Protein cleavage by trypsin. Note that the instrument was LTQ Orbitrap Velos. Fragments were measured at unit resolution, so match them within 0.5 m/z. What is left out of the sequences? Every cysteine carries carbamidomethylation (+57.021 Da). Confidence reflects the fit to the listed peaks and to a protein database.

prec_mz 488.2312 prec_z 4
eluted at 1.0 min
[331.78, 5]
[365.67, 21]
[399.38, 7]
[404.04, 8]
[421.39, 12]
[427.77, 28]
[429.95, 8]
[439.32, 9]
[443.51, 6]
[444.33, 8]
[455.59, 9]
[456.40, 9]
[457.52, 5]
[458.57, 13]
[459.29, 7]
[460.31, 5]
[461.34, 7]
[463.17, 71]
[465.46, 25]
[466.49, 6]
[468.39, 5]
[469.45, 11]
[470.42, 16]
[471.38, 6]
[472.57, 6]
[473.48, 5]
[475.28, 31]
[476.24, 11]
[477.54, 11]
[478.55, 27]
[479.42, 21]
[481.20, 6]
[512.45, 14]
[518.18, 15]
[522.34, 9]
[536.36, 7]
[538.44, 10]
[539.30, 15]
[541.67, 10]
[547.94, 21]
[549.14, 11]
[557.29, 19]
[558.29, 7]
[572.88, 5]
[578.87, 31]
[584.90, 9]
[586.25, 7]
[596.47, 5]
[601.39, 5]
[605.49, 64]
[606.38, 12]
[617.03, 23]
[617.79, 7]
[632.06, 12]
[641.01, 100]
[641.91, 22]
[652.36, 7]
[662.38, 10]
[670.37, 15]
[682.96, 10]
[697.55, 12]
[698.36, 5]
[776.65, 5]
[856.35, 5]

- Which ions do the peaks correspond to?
  439.32 y3; 586.25 y4; 547.94 y8 2+; 605.49 y9 2+; 641.01 y10 2+; 697.55 y11 2+; 776.65 y13 2+; 399.38 b4; 557.29 b6; 670.37 b7; 856.35 b9; 682.96 b13 2+; 652.36 b7-H2O; 558.29 b6 13C

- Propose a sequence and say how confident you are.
  TPEASALADAHYHFTYR
Confidence: 99%

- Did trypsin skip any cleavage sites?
  Zero.